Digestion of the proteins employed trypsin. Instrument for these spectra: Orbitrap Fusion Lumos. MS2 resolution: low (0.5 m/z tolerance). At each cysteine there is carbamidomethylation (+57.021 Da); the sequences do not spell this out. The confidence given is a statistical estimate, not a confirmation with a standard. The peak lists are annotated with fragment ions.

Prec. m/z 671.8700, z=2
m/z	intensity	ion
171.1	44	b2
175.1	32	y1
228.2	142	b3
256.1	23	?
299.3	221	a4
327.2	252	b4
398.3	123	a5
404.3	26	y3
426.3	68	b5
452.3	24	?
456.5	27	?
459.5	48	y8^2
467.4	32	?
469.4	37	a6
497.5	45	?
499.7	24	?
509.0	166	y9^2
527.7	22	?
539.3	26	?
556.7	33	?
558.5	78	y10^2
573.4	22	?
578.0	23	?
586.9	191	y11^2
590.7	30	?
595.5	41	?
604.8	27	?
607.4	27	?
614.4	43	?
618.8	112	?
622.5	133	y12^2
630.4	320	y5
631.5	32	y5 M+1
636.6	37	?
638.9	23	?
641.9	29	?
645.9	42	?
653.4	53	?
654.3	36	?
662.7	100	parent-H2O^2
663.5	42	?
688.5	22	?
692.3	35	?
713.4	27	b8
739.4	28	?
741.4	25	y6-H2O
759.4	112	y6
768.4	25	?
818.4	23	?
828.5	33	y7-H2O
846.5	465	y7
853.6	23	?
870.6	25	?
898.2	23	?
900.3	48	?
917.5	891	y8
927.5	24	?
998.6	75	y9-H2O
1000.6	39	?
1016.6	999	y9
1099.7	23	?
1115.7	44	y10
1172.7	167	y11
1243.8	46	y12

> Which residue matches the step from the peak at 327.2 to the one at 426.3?
The match is valine (V): gap 99.1, residue mass 99.1.

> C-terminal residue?
Arginine (R).

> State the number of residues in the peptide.
A total of 13 residues.

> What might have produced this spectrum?
VAGVVASEPETKR - very strong, 99%

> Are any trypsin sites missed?
Yes; the enzyme missed 1, after K12.

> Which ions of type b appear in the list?
b2, b3, b4, b5 and b8.